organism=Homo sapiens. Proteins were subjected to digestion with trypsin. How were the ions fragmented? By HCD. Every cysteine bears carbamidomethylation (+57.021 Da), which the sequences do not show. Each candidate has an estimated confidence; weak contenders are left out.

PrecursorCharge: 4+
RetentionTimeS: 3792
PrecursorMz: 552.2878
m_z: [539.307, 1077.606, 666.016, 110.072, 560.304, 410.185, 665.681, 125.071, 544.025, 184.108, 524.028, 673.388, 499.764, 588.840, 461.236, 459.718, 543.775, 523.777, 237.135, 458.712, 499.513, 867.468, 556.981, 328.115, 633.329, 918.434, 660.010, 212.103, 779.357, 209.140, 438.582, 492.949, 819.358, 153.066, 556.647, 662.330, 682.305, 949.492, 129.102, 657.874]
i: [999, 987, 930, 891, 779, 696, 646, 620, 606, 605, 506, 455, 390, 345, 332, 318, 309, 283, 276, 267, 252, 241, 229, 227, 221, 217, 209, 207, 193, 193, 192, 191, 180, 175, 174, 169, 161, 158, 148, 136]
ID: NPPDDTGPVHVPLGHIVANEK
P(correct): 0.99
Modifications: none
Molecular formula: C97H152N28O31
Intensity explained: 71%
Taxon: Homo sapiens
Precursor neutral mass: 2205.122 Da
Order not shown by the fragments: T6-V9, P12-L13, G14-H15, A18-K21
Ions assigned:
m/z 110.072: immonium H
m/z 129.102: y1-H2O
m/z 184.108: a2
m/z 209.140: int(VH-CO)
m/z 212.103: b2
m/z 237.135: int(VH)
m/z 328.115: int(PDD)
m/z 438.582: y12³⁺
m/z 461.236: y4
m/z 499.513: y19⁴⁺
m/z 499.764: y19⁴⁺ M+1
m/z 523.777: y20⁴⁺
m/z 524.028: y20⁴⁺ M+1
m/z 539.307: y10²⁺
m/z 556.647: y16³⁺
m/z 556.981: y16³⁺ M+1
m/z 560.304: y5
m/z 588.840: y11²⁺
m/z 633.329: y18³⁺
m/z 665.681: y19³⁺
m/z 666.016: y19³⁺ M+1
m/z 673.388: y6
m/z 867.468: y8
m/z 949.492: y18²⁺
m/z 1077.606: y10